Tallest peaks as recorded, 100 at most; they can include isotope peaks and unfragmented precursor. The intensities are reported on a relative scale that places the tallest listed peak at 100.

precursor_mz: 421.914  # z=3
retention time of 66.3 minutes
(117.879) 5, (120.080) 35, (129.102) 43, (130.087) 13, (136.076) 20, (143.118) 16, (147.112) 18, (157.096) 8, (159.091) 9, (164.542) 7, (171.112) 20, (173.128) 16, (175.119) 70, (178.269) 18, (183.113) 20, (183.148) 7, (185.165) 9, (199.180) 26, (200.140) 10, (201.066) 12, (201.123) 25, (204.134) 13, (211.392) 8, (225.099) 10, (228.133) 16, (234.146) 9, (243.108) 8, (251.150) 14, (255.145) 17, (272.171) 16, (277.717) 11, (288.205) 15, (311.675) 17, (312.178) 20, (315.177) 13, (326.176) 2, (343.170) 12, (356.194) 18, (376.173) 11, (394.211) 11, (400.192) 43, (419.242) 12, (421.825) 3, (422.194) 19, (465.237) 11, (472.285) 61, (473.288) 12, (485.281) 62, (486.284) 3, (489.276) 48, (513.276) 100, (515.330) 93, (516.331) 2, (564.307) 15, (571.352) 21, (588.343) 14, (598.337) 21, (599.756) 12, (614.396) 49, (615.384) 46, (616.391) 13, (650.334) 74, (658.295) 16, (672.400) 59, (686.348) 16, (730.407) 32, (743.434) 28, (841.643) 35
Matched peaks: y1 +R at 175.12; y2 +L at 288.21; y4 +IN at 515.33; y5 +V at 614.40; b3 +RAD at 343.17; b4 +G at 400.19; b5 +I at 513.28; b6 +H at 650.33; a3 at 315.18; a5 at 485.28; a5 isotope at 486.28; y4 isotope at 516.33
Suggested sequence: RADGIHVINLR (0.99)
Formula: C54H94N20O15
Monoisotopic mass: 1262.7208 Da
Matched intensity: 34%
Bonds covered: 7 of 10
Protein match: 40S ribosomal protein SA (g.11795, A0A1B6FQK7)
Position in protein: 19-29

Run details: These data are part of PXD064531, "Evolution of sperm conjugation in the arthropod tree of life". Sample details: organism: Cuerna striata; material: spermatostyles (pooled from several males); extract: SDS-PAGE gel slice, in-gel tryptic digest; fraction: gel slice 3. Digestion of the proteins employed trypsin. Spectra were acquired on Orbitrap Fusion Lumos.